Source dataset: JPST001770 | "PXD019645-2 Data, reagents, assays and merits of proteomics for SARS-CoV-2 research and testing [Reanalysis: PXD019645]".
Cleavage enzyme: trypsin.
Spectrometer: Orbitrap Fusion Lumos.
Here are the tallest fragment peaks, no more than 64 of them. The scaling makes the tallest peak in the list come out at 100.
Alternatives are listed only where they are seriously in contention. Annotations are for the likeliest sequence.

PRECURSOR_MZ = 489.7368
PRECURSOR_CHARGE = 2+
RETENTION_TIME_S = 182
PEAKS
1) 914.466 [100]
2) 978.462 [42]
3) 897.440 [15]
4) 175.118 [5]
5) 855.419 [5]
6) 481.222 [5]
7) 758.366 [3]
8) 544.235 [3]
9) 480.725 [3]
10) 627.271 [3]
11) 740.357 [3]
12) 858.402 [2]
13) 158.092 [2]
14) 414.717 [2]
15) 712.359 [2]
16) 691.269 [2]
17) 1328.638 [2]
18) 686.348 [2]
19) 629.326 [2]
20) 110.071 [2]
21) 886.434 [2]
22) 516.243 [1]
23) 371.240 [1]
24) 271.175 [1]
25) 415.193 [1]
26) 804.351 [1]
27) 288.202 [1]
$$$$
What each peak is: 158.092: y(1)-NH3, 175.118: y(1), 271.175: y(2)-NH3, 288.202: y(2), 371.240: y(3)-CH4SO, 415.193: b(3), 481.222: prec-NH3 2+, 516.243: a(4), 544.235: b(4), 627.271: b(5)-CH4SO, 629.326: y(5)-CH4SO, 691.269: b(5), 740.357: b(6)-CH4SO, 758.366: y(6)-CH4SO, 804.351: b(6), 978.462: prec
Match: REEEM[Oxidation]IR 80%; else EREM[Oxidation]ELR 10%
Measured neutral mass: 977.459 Da